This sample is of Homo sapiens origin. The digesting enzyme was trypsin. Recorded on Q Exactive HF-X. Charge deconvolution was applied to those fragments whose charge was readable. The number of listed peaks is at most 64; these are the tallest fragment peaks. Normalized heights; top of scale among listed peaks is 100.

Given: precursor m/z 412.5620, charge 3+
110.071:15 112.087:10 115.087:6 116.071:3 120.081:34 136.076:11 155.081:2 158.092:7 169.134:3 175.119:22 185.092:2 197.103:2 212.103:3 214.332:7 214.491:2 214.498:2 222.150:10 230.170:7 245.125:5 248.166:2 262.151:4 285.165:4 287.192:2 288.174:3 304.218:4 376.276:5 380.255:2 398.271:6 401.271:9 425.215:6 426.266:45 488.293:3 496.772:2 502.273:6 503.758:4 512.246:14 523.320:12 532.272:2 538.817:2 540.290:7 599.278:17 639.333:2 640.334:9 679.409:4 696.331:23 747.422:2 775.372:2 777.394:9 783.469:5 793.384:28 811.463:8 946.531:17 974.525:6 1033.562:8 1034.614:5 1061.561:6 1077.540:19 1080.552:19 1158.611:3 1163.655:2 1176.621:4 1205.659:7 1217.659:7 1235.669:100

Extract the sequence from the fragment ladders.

Neutral mass 1234.664 Da (precursor m/z 412.5620, 3+).

y-ion ladder, read starting at the C-terminus, from H2O plus a proton (19.018):
y1 175.119: +156.101 = R
y2 262.151: +87.032 = S
y3 425.215: +163.064 = Y
y4 512.246: +87.031 = S
y5 599.278: +87.032 = S
y6 696.331: +97.053 = P
y7 793.384: +97.053 = P
End of the y ladder to MH+: 442.29 = possibly G + R, or N + V, after taking off the terminal +229.16 (order not shown)

b fragments, read from the N-terminus, starting with one proton (1.007):
b1 287.192: +286.185 = G with the terminal +229.16
b ion 811.463: +524.271 = an unassigned stretch
b ion 974.525: +163.062 = Y
b ion 1061.561: +87.036 = S
Subtracting water and the last b ion from MH+: 156.10 = R

Given the precursor mass, the b ion at 287.192 and the y ion at 793.384 break bonds that are 156.10 apart: R

The sequence assigned to this spectrum is [TMT6plex]-GRPPSSYSR, and its computed mass is 1234.662 Da.

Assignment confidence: 99%
Fragment assignments: 112.087 [imm R-NH3]; 136.076 [imm Y]; 158.092 [y1-NH3]; 175.119 [y1]; 222.150 [b2 2+]; 230.170 [cleaved tag]; 245.125 [y2-NH3]; 262.151 [y2]; 287.192 [b1]; 425.215 [y3]; 426.266 [b2-NH3]; 512.246 [y4]; 523.320 [b3-NH3]; 599.278 [y5]; 696.331 [y6]; 775.372 [y7-H2O]; 783.469 [a6]; 793.384 [y7]; 811.463 [b6]; 946.531 [a7]; 974.525 [b7]; 1033.562 [a8]; 1061.561 [b8]; 1235.669 [prec]